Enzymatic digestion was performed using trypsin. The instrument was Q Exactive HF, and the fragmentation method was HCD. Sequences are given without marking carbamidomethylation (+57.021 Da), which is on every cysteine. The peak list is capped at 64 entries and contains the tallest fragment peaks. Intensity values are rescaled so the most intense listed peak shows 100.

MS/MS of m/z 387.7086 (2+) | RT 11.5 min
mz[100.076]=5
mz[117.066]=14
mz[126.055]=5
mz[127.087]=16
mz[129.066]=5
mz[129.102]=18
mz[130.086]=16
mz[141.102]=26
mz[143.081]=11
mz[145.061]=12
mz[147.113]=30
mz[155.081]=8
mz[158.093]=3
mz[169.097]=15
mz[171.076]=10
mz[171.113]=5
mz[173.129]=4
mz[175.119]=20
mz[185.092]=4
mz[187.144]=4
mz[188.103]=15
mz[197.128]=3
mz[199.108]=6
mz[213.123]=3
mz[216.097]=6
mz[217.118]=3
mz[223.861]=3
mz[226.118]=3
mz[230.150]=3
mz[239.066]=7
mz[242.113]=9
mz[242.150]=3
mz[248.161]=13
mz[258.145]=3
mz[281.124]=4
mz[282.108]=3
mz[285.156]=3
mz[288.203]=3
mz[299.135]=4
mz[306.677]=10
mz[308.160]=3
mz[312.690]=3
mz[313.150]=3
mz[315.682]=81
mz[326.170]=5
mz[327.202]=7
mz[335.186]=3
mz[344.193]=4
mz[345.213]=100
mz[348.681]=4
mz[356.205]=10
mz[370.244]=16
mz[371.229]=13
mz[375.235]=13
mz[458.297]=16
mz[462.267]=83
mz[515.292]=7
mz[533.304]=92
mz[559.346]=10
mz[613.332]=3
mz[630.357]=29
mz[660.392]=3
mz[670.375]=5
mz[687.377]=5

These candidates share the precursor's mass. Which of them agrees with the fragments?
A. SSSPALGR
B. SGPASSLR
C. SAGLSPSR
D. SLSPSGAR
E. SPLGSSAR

B fits best.

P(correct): 0.99
Matched peaks: 117.07 a2, 127.09 int. GP-CO, 141.10 int. PA-CO, 145.06 b2, 155.08 int. GP, 158.09 y1-NH3, 169.10 int. PA, 175.12 y1, 226.12 int. GPA, 242.11 b3, 285.16 a4, 288.20 y2, 306.68 y6-H2O^2, 313.15 b4, 315.68 y6^2, 335.19 y7-H2O^2, 344.19 y7^2, 375.24 y3, 462.27 y4, 515.29 y5-H2O, 533.30 y5, 613.33 y6-NH3, 630.36 y6, 687.38 y7